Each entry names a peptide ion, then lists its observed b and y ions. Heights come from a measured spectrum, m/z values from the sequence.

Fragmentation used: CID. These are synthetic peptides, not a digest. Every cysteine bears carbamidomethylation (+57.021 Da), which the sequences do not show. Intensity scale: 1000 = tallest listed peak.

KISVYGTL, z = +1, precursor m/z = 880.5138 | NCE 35
	329.218, 30 "b(3)"
	428.287, 220 "b(4)"
	453.234, 70 "y(4)"
	552.303, 30 "y(5)"
	591.350, 360 "b(5)"
	639.335, 80 "y(6)"
	648.372, 240 "b(6)"
	749.419, 1000 "b(7)"
	752.419, 80 "y(7)"

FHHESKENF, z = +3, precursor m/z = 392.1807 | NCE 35
	166.086, 120 "y(1)"
	211.600, 20 "b(3)++"
	276.122, 40 "b(4)++"
	285.135, 90 "b(2)"
	319.638, 30 "b(5)++"
	377.174, 1000 "y(6)++"
	383.685, 10 "b(6)++"
	422.194, 80 "b(3)"
	445.704, 60 "y(7)++"
	448.206, 40 "b(7)++"
	505.228, 170 "b(8)++"
	514.233, 350 "y(8)++"
	537.267, 10 "y(4)"
	624.299, 30 "y(5)"

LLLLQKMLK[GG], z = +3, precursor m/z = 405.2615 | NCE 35
	187.624, 20 "y(2)++"
	227.175, 370 "b(2)"
	253.144, 20 "y(3)++"
	261.156, 250 "y(1)"
	317.191, 30 "y(4)++"
	340.259, 110 "b(3)"
	355.252, 60 "b(6)++"
	374.240, 130 "y(2)"
	381.221, 140 "y(5)++"
	420.772, 70 "b(7)++"
	437.763, 310 "y(6)++"
	453.344, 30 "b(4)"
	477.314, 100 "b(8)++"
	494.305, 1000 "y(7)++"
	505.280, 50 "y(3)"
	550.847, 350 "y(8)++"
	581.402, 20 "b(5)"
	633.375, 20 "y(4)"
	709.497, 20 "b(6)"
	761.434, 60 "y(5)"
	840.538, 30 "b(7)"
	874.518, 10 "y(6)"

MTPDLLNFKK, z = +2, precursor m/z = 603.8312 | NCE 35
	233.095, 40 "b(2)"
	487.787, 1000 "y(8)++"
	536.319, 30 "y(4)"
	538.311, 60 "y(9)++"
	558.259, 10 "b(5)"
	649.403, 30 "y(5)"
	762.487, 60 "y(6)"
	877.514, 20 "y(7)"
	974.567, 240 "y(8)"